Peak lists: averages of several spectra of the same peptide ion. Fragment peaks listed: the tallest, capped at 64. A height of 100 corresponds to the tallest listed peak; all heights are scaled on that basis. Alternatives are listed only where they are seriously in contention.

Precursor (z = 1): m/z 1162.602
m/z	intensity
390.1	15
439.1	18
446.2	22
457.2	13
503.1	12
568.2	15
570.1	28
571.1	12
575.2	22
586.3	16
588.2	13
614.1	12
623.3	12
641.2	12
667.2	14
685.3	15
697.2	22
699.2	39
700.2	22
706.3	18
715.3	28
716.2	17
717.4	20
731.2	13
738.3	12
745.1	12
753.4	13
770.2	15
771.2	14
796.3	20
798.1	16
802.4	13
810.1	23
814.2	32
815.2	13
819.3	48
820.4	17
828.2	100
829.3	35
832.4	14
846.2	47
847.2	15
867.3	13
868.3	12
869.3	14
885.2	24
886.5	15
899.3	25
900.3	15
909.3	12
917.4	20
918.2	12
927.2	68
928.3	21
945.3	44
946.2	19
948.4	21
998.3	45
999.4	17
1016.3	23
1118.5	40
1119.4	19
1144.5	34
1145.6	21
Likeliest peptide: TLELMEEVAK - 0.99
Share of listed intensity explained: 54%
Cleavages seen: 8 of 9
Species: Escherichia coli
What each peak is:
390.1	15	unknown
439.1	18	unknown
446.2	22	y4
457.2	13	b4
503.1	12	unknown
568.2	15	unknown
570.1	28	b5-H2O
571.1	12	b5-H2O+i
575.2	22	y5
586.3	16	unknown
588.2	13	b5
614.1	12	unknown
623.3	12	unknown
641.2	12	unknown
667.2	14	unknown
685.3	15	unknown
697.2	22	unknown
699.2	39	b6-H2O
700.2	22	b6-H2O+i
706.3	18	y6
715.3	28	unknown
716.2	17	unknown
717.4	20	unknown
731.2	13	unknown
738.3	12	unknown
745.1	12	unknown
753.4	13	unknown
770.2	15	unknown
771.2	14	unknown
796.3	20	unknown
798.1	16	unknown
802.4	13	unknown
810.1	23	unknown
814.2	32	unknown
815.2	13	unknown
819.3	48	y7
820.4	17	y7+i
828.2	100	b7-H2O
829.3	35	b7-H2O+i
832.4	14	unknown
846.2	47	b7
847.2	15	b7+i
867.3	13	unknown
868.3	12	unknown
869.3	14	unknown
885.2	24	unknown
886.5	15	unknown
899.3	25	unknown
900.3	15	unknown
909.3	12	unknown
917.4	20	a8
918.2	12	unknown
927.2	68	b8-H2O
928.3	21	b8-H2O+i
945.3	44	b8
946.2	19	b8+i
948.4	21	y8
998.3	45	b9-H2O
999.4	17	b9-H2O+i
1016.3	23	b9
1118.5	40	unknown
1119.4	19	unknown
1144.5	34	prec-H2O
1145.6	21	unknown

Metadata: The material is from Escherichia coli. The experiment used CID for fragmentation. The fragment scans are low resolution (about ±0.5 m/z).